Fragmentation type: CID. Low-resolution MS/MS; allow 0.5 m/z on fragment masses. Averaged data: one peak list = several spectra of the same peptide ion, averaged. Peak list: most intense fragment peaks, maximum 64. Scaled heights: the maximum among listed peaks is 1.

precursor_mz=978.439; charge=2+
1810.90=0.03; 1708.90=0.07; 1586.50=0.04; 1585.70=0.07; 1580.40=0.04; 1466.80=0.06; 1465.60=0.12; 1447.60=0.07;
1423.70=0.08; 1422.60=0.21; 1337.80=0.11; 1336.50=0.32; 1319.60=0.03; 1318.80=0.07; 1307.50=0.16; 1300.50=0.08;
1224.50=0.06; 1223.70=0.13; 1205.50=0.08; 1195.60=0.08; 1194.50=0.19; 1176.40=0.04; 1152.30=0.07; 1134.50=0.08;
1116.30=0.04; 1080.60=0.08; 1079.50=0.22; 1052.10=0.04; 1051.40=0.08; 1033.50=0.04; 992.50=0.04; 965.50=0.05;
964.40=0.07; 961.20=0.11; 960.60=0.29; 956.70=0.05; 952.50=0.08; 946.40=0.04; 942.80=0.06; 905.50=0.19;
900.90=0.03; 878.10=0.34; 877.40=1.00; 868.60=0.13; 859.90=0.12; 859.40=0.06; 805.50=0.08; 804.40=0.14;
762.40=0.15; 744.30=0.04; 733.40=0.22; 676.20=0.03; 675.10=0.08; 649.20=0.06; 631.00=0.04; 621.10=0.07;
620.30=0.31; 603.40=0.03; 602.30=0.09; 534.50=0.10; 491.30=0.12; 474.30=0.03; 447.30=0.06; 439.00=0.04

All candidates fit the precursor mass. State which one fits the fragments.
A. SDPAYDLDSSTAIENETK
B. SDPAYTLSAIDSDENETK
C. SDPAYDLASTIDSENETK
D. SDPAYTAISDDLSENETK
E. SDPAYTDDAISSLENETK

Chosen: A (SDPAYDLDSSTAIENETK). Matched b and y ion counts: 22 for A, 10 for B, 14 for C, 9 for D and 12 for E.

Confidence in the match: high, 99%
Matched peaks: 474.30: y4-NH3, 491.30: y4, 602.30: y5-H2O, 603.40: y5-H2O M+1, 620.30: y5, 649.20: b6, 733.40: y6, 744.30: b7-H2O, 762.40: b7, 804.40: y7, 805.50: y7 M+1, 859.40: b8-H2O, 868.60: y16-H2O^2, 877.40: b8, 905.50: y8, 946.40: b9-H2O, 964.40: b9, 965.50: b9 M+1, 992.50: y9, 1033.50: b10-H2O, 1051.40: b10, 1079.50: y10, 1080.60: y10 M+1, 1134.50: b11-H2O, 1194.50: y11, 1205.50: b12-H2O, 1223.70: b12, 1224.50: b12 M+1, 1307.50: y12, 1336.50: b13, 1422.60: y13, 1423.70: y13 M+1, 1447.60: b14-H2O, 1465.60: b14, 1585.70: y14, 1586.50: y14 M+1